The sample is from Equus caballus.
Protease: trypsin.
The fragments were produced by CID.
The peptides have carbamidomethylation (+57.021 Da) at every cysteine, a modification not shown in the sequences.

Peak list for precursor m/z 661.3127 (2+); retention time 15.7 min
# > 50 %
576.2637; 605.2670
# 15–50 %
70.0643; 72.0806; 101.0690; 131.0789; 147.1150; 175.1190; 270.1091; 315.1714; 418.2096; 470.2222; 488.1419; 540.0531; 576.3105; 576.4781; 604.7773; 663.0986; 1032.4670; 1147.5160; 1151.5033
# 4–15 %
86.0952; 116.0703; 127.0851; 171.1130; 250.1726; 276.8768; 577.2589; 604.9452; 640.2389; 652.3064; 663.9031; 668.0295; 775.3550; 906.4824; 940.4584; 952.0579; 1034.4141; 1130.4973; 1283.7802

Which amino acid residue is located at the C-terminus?
Arginine, written R.

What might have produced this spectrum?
{"IGPDCDVFKDR": "95%"}

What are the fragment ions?
  175.1190 y(1)
  470.2222 y(7) 2+
  1151.5033 y(9)
  576.2637 y(9) 2+
  604.7773 y(10) 2+
  171.1130 b(2)
  1032.4670 b(9)
  1147.5160 b(10)
  640.2389 b(6)-H2O
  1130.4973 b(10)-NH3
  652.3064 precursor-H2O 2+
  270.1091 internal GPD
  488.1419 internal PDCD
  70.0643 imm P
  72.0806 imm V
  86.0952 imm L/I

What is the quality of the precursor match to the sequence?
Calculated m/z 661.3139 implies an error of -1.8 ppm.